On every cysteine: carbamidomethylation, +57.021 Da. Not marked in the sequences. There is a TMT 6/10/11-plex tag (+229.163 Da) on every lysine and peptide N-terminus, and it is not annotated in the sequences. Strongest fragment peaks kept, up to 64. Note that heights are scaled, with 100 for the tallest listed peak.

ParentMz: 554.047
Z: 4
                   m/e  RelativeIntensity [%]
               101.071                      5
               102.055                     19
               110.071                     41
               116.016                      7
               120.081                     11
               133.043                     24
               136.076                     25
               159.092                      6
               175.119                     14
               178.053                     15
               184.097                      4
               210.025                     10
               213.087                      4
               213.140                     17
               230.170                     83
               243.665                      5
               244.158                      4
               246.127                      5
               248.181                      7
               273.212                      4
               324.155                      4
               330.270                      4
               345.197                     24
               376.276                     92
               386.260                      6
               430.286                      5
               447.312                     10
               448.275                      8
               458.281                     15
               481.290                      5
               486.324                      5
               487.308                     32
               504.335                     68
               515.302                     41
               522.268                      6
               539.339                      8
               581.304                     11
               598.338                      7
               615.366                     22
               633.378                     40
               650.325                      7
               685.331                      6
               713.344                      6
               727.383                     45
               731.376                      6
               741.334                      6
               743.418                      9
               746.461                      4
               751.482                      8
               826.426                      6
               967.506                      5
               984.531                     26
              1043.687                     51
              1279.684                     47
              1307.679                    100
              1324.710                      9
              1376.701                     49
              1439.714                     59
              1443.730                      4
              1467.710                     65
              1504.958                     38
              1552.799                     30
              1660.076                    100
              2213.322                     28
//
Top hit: DLGPDTRPPECIEQK
Estimated confidence: 0.99
PTMs: only the fixed ones
Chemical formula: C89[13C]8H159N23[15N]2O31S
Explained intensity: 59%
Bond coverage: 10 of 14
Order not fixed by the main ion series: P4-D5, T6-R7, P8-E10
Peak identities: 101.071 = imm(Q), 102.055 = imm(E), 133.043 = imm(C(cam)), 213.087 = internal-PD, 230.170 = whole tag, 244.158 = y2-NH3++, 324.155 = internal-PPE, 345.197 = b1, 376.276 = y1, 430.286 = a2, 458.281 = b2, 486.324 = y2-H2O, 487.308 = a3, 504.335 = y2, 515.302 = b3, 581.304 = b9-NH3++, 615.366 = y3-H2O, 633.378 = y3, 727.383 = b5, 746.461 = y4, 967.506 = b7-NH3, 984.531 = b7, 1279.684 = a10, 1307.679 = b10, 1439.714 = a11, 1467.710 = b11

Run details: Sample: Homo sapiens. The sample: material: esophageal biopsy; multiplexed: Barrett's esophagus, paired adjacent normal and non-Barrett's control biopsies. The peptides come from proteins digested with trypsin. The instrument used was Q Exactive HF-X. Multiply charged fragments may be listed at their singly charged m/z, since the data were charge-deconvoluted.